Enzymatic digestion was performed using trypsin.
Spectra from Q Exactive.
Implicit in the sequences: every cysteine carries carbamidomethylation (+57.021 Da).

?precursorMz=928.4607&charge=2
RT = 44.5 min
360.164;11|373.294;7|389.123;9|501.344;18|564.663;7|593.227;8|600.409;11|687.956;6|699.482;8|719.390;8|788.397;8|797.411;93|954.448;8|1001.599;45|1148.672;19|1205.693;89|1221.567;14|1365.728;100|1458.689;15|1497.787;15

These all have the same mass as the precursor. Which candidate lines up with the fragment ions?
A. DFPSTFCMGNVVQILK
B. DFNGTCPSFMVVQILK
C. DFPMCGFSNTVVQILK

It's C: DFPMCGFSNTVVQILK. For the b and y ions, the match counts are 5 for A, 4 for B and 8 for C.

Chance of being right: 0.99
Identified fragments:
* 501.344 = y4+
* 593.227 = internal-PMCGF
* 600.409 = y5+
* 699.482 = y6+
* 788.397 = y14-H2O++
* 797.411 = y14++
* 1001.599 = y9+
* 1148.672 = y10+
* 1205.693 = y11+
* 1365.728 = y12+